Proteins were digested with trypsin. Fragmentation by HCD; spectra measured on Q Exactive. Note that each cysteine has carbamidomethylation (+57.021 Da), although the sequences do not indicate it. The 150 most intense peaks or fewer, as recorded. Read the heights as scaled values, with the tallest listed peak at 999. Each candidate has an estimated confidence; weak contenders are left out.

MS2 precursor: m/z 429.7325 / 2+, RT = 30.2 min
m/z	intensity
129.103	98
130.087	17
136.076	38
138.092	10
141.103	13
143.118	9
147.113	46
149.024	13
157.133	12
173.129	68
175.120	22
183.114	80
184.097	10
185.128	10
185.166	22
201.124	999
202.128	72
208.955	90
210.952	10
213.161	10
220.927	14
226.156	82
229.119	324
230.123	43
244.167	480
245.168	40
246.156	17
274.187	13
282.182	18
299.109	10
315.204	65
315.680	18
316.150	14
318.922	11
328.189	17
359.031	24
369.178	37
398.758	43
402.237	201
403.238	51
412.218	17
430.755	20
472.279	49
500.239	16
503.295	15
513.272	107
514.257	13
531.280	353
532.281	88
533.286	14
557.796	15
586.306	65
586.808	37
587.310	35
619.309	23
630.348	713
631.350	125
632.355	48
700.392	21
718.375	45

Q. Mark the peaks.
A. 147.113 y1 +K; 244.167 y2 +P; 315.204 y3 +A; 402.237 y4 +S; 531.280 y5 +E; 630.348 y6 +V; 315.680 y6^2+; 229.119 b2 +DL; 328.189 b3 +V; 129.103 y1-18; 130.087 y1-17; 226.156 y2-18; 513.272 y5-18; 514.257 y5-17; 201.124 a2; 185.166 internal LV-28; 213.161 internal LV; 316.150 internal VES; 202.128 a2 iso1; 230.123 b2 iso1; 245.168 y2 iso1; 403.238 y4 iso1; 532.281 y5 iso1; 533.286 y5 iso2; 631.350 y6 iso1; 632.355 y6 iso2

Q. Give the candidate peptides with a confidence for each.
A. DLVESAPK
Assignment confidence: 0.99

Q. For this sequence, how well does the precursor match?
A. The calculated m/z is 429.7320, so the error is +1.2 ppm.

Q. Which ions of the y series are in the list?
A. y1, y2, y3, y4, y5 and y6.

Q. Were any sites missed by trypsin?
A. There are none.